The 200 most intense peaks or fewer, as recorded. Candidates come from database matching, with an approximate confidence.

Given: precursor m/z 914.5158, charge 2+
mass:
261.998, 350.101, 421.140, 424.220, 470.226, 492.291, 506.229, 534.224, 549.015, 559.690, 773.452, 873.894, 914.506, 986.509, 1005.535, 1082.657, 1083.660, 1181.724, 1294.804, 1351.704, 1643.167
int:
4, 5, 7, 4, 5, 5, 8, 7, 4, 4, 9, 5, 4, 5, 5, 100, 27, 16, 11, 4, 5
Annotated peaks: y10 (1082.657), y10 iso1 (1083.660), y11 (1181.724), y12 (1294.804), y7 (773.452), a5 (506.229), b4 (421.140), b5 (534.224), int. SDM[Oxidation] (350.101), b5-CH4SO (470.226)
Proposed peptide: ASDM[Oxidation]ILVPVIPTTLSVR [strong, 90%]
Formula: C81H142N20O25S; Theoretical neutral mass: 1827.0176 Da; Neutral mass: 1827.017 Da; Order not shown by the fragments: A1-M4, P8-I10, P11-R17

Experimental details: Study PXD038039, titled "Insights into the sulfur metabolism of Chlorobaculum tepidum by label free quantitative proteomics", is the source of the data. The sample is from Chlorobaculum tepidum TLS. Recorded for this sample: material: extracellular sulfur globules; time: 40 hours post incubation. The digestion used trypsin. Precursor fragmentation: HCD.